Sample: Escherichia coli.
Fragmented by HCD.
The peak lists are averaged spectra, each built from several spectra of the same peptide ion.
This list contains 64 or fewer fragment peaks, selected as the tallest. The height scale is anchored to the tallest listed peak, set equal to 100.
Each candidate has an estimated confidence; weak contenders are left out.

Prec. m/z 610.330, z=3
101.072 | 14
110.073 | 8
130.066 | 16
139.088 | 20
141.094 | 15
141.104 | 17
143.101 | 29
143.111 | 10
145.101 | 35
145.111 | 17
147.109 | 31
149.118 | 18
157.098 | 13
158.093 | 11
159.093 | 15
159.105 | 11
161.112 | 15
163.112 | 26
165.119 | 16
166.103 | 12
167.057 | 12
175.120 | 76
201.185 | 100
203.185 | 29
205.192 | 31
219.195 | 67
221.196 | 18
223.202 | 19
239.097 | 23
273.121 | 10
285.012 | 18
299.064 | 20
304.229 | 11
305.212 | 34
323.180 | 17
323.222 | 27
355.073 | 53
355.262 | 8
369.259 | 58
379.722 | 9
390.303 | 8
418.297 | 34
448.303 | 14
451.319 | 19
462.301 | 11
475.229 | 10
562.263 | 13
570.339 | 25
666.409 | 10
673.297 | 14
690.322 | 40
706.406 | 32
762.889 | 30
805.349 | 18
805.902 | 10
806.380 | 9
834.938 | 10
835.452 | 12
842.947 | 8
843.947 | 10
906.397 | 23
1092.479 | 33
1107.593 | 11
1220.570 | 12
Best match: [+304.2054]-K[+304.2054]WTDQSGQDR
Estimated probability: 99%
Modified residues: an iTRAQ 8-plex tag on the N-terminus and an iTRAQ 8-plex tag on K1
Calculated monoisotopic mass: 1827.9689 Da
Matched intensity: 29%
Stretches of unproven order: G7-D9
Ion assignments:
m/z 101.072: imm. Q
m/z 158.093: y1-NH3
m/z 159.093: imm. W
m/z 175.120: y1
m/z 273.121: y2-NH3
m/z 305.212: whole tag
m/z 369.259: b1++
m/z 462.301: b2++
m/z 475.229: y4
m/z 562.263: y5
m/z 570.339: b4++
m/z 673.297: y6-NH3
m/z 690.322: y6
m/z 805.349: y7
m/z 906.397: y8
m/z 1092.479: y9